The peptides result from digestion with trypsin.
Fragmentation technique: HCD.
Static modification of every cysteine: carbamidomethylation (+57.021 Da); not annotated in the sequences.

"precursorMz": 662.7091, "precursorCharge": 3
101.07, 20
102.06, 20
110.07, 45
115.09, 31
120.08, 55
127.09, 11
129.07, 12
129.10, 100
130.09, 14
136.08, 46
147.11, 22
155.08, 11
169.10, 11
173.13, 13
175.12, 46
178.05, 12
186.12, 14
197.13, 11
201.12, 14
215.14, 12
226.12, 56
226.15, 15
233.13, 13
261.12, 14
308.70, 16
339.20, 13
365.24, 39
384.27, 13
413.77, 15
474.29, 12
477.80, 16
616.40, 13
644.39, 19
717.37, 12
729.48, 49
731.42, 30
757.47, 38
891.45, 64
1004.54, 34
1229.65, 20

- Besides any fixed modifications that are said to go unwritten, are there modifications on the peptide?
  Nope.

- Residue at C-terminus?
  Arginine, i.e. R.

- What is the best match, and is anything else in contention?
  RVKPYLPQICGTVLWR (very high)

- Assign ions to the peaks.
  y7 (891.45); b2-NH3 2+ (120.08); a6 (729.48); y1 (175.12); immonium Y (136.08); b6 (757.47); y8 (1004.54); y6 (731.42); immonium Q (101.07); y10 (1229.65); b5 (644.39); b3 (384.27); int. LPQ (339.20); y3 (474.29)

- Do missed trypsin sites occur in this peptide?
  No cut occurred after R1, so the count is 1.

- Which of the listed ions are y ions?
  y1, y3, y6, y7, y8 and y10.

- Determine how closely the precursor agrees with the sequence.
  Error +1.1 ppm vs. calculated m/z 662.7084.